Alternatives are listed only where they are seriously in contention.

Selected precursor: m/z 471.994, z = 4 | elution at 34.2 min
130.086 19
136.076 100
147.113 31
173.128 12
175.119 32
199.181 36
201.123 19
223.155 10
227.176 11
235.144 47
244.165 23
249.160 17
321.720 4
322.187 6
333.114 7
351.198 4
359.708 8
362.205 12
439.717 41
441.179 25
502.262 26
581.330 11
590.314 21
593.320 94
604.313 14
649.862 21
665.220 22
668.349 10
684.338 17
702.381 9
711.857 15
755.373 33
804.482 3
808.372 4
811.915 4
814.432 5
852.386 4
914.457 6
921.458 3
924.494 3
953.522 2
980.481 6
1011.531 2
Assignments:
immonium Y: 136.076
a2: 235.144
y13++: 755.373
y1: 175.119
y4: 502.262
y12++: 711.857
y10++: 604.313
y11++: 668.349
y6: 702.381
y8: 914.457
y14++: 811.915
Peptide matches: {"YVLSSQHRPDISPTER": "very strong, 99%"}
Modifications: none
Chemical formula: C81H129N25O27
Monoisotopic mass: 1883.9490 Da
Intensity explained: 37%
Backbone bonds with an ion: 9 of 15
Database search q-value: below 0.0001

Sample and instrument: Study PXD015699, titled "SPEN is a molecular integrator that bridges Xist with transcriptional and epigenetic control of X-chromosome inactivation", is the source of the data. Sampled organism(s): Mus musculus. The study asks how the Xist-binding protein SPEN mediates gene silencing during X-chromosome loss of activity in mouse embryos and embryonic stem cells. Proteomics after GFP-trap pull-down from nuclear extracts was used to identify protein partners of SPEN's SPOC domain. The digesting enzyme was trypsin. Mass spectrometer: Q Exactive HF-X. Fragmentation method: HCD.